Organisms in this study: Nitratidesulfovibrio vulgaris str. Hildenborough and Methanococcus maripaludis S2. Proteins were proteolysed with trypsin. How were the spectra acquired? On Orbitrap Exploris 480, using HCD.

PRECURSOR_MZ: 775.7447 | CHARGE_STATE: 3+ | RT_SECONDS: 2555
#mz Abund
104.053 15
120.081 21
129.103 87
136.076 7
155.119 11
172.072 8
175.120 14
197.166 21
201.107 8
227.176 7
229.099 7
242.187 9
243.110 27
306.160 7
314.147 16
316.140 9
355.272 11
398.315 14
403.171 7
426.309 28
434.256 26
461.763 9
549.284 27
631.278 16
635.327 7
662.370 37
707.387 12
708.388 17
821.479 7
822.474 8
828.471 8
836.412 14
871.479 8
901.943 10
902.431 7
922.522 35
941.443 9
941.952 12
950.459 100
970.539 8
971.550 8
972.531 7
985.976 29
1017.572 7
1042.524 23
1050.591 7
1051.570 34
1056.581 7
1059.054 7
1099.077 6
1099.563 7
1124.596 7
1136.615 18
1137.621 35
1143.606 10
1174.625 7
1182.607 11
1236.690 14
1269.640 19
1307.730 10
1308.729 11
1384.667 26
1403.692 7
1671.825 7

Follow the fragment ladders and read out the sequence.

Precursor m/z 775.7447, charge 3+, neutral mass 2324.212 Da.

Beginning at water plus a proton (19.018), read the y ions from the C-terminus:
y1 175.120: +156.102 = R
y2 306.160: +131.040 = M
y3 434.256: +128.096 = K
y4 549.284: +115.028 = D
y5 662.370: +113.086 = L/I
y7 922.522: +260.152 = a gap that fits F + L/I (order open)
y8 1051.570: +129.048 = E
y9 1182.607: +131.037 = M
y10 1269.640: +87.033 = S
y11 1384.667: +115.027 = D
y(n) 1671.825: +287.158 = a gap that fits M + R (order open)
Final y -> MH+: 653.39 = a gap of unknown composition

b series from the N-terminal end, starting value H+ (1.007):
b2 242.187: +241.180 = a gap that fits K + L/I (order open)
b3 355.272: +113.085 = L/I
b4 426.309: +71.037 = A
b(n) 828.471: +402.162 = a gap of unknown composition
b(n) 1056.581: +228.110 = a gap that fits D + L/I, or E + V, or M + P (order open)
b(n) 1143.606: +87.025 = S
b(n) 1403.692: +260.086 = a gap that fits E + M (order open)

The complement of y 1671.825 lies 228.09 from b 426.309: a gap that fits D + L/I, or E + V, or M + P, or N + N (order open)
The complement of y 1671.825 lies 174.07 from b 828.471: a gap consistent with S + S
The complement of y 1384.667 lies 113.09 from b 828.471: L/I

Combined: [241.180 Da]LA[228.09 Da][174.07 Da]LDSME[260.152 Da]LDKMR. These steps give only the mass of each gap. L stands for leucine or isoleucine, which have the same mass.

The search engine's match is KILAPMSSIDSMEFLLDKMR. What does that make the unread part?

Gap 241.180 -> KI (241.179)
Gap 228.09 -> PM (228.093)
Gap 174.07 -> SS (174.064)
Gap 260.152 -> FL (260.152)
Peptide mass: 2324.194 Da (calculated).

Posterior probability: 0.99
Peak annotations: M immonium (104.053), F immonium (120.081), y1 (175.120), int IL (227.176), b2 (242.187), y2 (306.160), b3 (355.272), a4 (398.315), b4 (426.309), y3 (434.256), y7^2+ (461.763), y4 (549.284), int PMSSID (631.278), y10^2+ (635.327), y5 (662.370), b8 (828.471), y14^2+ (836.412), y15^2+ (901.943), y7 (922.522), y16-NH3^2+ (941.952), y16^2+ (950.459), y17^2+ (985.976), y18^2+ (1042.524), y8 (1051.570), b10 (1056.581), b11 (1143.606), y9 (1182.607), y10 (1269.640), y11 (1384.667), b13 (1403.692), y14 (1671.825)